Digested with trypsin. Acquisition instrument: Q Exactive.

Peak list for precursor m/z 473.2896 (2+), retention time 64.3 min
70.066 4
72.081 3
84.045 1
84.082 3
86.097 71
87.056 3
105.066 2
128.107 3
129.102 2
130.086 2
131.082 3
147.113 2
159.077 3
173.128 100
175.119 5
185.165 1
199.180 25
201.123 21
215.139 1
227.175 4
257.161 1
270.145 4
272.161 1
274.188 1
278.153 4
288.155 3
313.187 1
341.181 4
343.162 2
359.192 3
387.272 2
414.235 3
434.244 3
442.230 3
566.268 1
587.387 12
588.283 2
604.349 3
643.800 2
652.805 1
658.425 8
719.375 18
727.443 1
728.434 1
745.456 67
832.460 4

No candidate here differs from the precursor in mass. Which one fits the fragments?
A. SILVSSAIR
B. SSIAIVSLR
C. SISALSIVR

Option C. A count of matched b and y ions gives 3 for A, 5 for B and 9 for C.

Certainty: 0.99
Annotated peaks:
175.12  y1
274.19  y2
387.27  y3
587.39  y5
658.43  y6
745.46  y7
201.12  b2
288.16  b3
359.19  b4
257.16  y2-NH3
727.44  y7-H2O
728.43  y7-NH3
270.15  b3-H2O
341.18  b4-H2O
173.13  a2
131.08  internal-SA-CO
159.08  internal-SA
272.16  internal-ISA
72.08  V immonium
86.10  L/I immonium